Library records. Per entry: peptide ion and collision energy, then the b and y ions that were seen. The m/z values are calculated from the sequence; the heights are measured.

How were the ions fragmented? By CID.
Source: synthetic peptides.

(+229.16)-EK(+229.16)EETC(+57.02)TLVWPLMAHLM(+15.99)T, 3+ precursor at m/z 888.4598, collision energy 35
774.921 = 100 (b9(2+));
867.960 = 75 (b10(2+));
725.387 = 70 (b8(2+));
832.406 = 37 (y7);
1074.068 = 33 (b14(2+));
929.458 = 32 (y8);
668.845 = 27 (b7(2+));
1115.538 = 27 (y9);
716.471 = 24 (b2);
845.513 = 14 (b3);
973.029 = 14 (b12(2+));
1038.549 = 12 (b13(2+));
618.321 = 10 (b6(2+));
1214.606 = 10 (y10);
1075.604 = 9 (b5);
1142.597 = 9 (b15(2+));
1548.834 = 9 (b9);
719.321 = 8 (y6);
714.873 = 7 (y12(2+));
916.487 = 7 (b11(2+));
487.782 = 6 (b4(2+));
517.244 = 6 (y4);
588.281 = 6 (y5);
974.556 = 6 (b4);
1327.690 = 5 (y11);
558.272 = 4 (y9(2+));
664.349 = 4 (y11(2+));
423.260 = 3 (b3(2+));
1153.083 = 3 (y17(2+));
1734.914 = 3 (b10);
380.185 = 2 (y3);
465.233 = 2 (y8(2+));
538.305 = 2 (b5(2+));
1199.139 = 2 (b16(2+));
1336.682 = 2 (b7);
1449.766 = 2 (b8);
358.739 = 1 (b2(2+));
359.213 = 1 (b1);
607.807 = 1 (y10(2+));
794.888 = 1 (y13(2+))

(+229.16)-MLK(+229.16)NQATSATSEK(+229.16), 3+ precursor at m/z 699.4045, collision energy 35
572.849 = 100 (b6(2+));
623.373 = 96 (b7(2+));
537.331 = 93 (b5(2+));
693.398 = 74 (y4);
851.467 = 67 (y6);
666.889 = 59 (b8(2+));
952.515 = 56 (y7);
376.276 = 52 (y1);
752.932 = 52 (b10(2+));
592.350 = 48 (y3);
868.501 = 44 (y12(2+));
764.435 = 37 (y5);
860.969 = 30 (b12(2+));
473.301 = 22 (b4(2+));
505.318 = 22 (y2);
811.959 = 22 (y11(2+));
1023.552 = 22 (y8);
796.448 = 19 (b11(2+));
361.211 = 15 (b1);
474.295 = 15 (b2);
416.280 = 11 (b3(2+));
576.309 = 11 (y9(2+));
702.408 = 11 (b9(2+));
1144.691 = 7 (b6);
1245.739 = 7 (b7);
1265.653 = 7 (y10);
831.553 = 4 (b3);
945.596 = 4 (b4);
1073.654 = 4 (b5);
1151.611 = 4 (y9)

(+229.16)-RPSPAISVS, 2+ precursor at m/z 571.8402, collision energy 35
469.785 = 100 (b7(2+));
519.319 = 61 (b8(2+));
426.269 = 16 (b6(2+));
938.562 = 16 (b7);
851.530 = 15 (b6);
369.727 = 12 (b5(2+));
738.446 = 7 (b5);
386.271 = 6 (b1);
757.409 = 2 (y8);
205.118 = 1 (y2)

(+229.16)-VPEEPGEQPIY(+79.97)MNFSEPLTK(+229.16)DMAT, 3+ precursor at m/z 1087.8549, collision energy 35
1105.612 = 100 (y8);
1095.552 = 89 (b8);
1413.197 = 71 (b20(2+));
684.377 = 60 (b4);
967.493 = 46 (b7);
978.938 = 40 (y14(2+));
1035.480 = 40 (y15(2+));
895.476 = 34 (y6);
1467.163 = 31 (y23(2+));
1321.687 = 29 (y10);
553.310 = 26 (y8(2+));
1234.655 = 26 (y9);
1305.689 = 26 (b10);
794.428 = 23 (y5);
1289.594 = 23 (y20(2+));
1548.719 = 23 (b11);
1468.755 = 14 (y11);
734.881 = 11 (y11(2+));
1008.560 = 11 (y7);
1148.036 = 11 (y17(2+));
1470.711 = 11 (b21(2+));
1679.759 = 11 (b12);
329.239 = 9 (b1);
555.334 = 9 (b3);
437.170 = 6 (y4);
838.451 = 6 (b6);
857.423 = 6 (y13(2+));
1354.115 = 6 (y21(2+));
1582.798 = 6 (y12);
1793.802 = 6 (b13);
617.831 = 3 (y9(2+));
661.347 = 3 (y10(2+));
791.903 = 3 (y12(2+));
1212.557 = 3 (y18(2+))

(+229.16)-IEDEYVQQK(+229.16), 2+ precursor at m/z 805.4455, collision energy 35
376.276 = 100 (y1);
587.324 = 90 (b3);
1023.567 = 86 (y6);
1234.615 = 57 (b8);
1138.594 = 47 (y7);
632.393 = 39 (y3);
716.366 = 36 (b4);
978.498 = 36 (b6);
731.461 = 29 (y4);
894.525 = 29 (y5);
879.430 = 25 (b5);
1267.637 = 21 (y8);
1106.557 = 18 (b7);
472.297 = 17 (b2);
504.334 = 16 (y2);
343.254 = 10 (b1);
569.801 = 6 (y7(2+));
634.322 = 5 (y8(2+));
447.766 = 3 (y5(2+));
366.234 = 1 (y4(2+));
512.287 = 1 (y6(2+))

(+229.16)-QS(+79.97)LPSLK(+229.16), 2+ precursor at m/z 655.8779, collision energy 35
673.445 = 100 (y4);
786.529 = 54 (y5);
376.276 = 25 (y1);
638.311 = 20 (b3);
358.229 = 17 (b1);
525.227 = 10 (b2);
489.360 = 9 (y2);
576.392 = 8 (y3);
935.480 = 6 (b6);
953.527 = 6 (y6);
822.396 = 3 (b5)